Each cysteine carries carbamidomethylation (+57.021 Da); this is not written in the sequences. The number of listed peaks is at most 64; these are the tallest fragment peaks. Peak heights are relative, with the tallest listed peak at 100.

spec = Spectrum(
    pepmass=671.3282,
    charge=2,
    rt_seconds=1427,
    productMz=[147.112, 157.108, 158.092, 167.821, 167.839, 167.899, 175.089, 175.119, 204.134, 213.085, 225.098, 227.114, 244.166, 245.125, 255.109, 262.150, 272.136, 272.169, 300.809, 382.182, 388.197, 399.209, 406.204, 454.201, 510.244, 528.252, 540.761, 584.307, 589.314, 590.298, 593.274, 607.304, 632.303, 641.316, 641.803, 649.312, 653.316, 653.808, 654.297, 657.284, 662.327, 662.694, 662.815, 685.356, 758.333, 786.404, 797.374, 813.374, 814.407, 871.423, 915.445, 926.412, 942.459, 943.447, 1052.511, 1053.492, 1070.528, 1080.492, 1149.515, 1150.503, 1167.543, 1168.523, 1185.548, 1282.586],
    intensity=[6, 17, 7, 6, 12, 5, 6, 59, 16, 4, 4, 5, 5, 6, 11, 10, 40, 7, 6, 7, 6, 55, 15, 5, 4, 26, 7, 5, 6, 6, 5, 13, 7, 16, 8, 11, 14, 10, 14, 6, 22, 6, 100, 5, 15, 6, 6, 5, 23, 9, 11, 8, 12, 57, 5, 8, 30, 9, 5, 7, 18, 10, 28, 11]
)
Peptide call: RDQALTEEHSR (0.99)
Mods: none | Theoretical neutral mass: 1340.6433 Da | Mass error: -1.1 ppm | Matched intensity: 75% | From protein: Alpha-actinin-1 (Actn1, Q9Z1P2) | Position in protein: 614-624 | Organism: Rattus norvegicus | Observed mass: 1340.642 Da | Residues the ladder does not order: none
Marked peaks:
mz,ion
157.108,y(1)-H2O+
158.092,y(1)-NH3+
175.119,y(1)+
225.098,internal HS
245.125,y(2)-NH3+
255.109,b(2)-NH3+
262.150,y(2)+
272.136,b(2)+
382.182,b(3)-H2O+
399.209,y(3)+
454.201,b(4)-NH3+
510.244,y(4)-H2O+
528.252,y(4)+
540.761,b(9)++
584.307,b(5)+
593.274,y(10)++
657.284,y(5)+
662.327,precursor-H2O++
662.815,precursor-NH3++
685.356,b(6)+
758.333,y(6)+
786.404,a(7)+
797.374,b(7)-NH3+
814.407,b(7)+
871.423,y(7)+
915.445,a(8)+
926.412,b(8)-NH3+
942.459,y(8)+
943.447,b(8)+
1052.511,y(9)-H2O+
1053.492,y(9)-NH3+
1070.528,y(9)+
1080.492,b(9)+
1149.515,b(10)-H2O+
1150.503,b(10)-NH3+
1167.543,b(10)+
1168.523,y(10)-NH3+
1185.548,y(10)+

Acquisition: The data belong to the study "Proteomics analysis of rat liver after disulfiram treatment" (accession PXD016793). Organism: Rattus norvegicus. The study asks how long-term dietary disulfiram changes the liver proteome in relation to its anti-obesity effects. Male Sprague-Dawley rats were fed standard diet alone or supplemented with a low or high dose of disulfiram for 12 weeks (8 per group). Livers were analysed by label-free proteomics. The sample: strain: Sprague-Dawley; material: liver; treatment: disulfiram; dose: 100 mg/kg body weight; medium: standard diet; time: 12 weeks. Proteolysis: trypsin. Instrument: Q Exactive (fragmentation by HCD).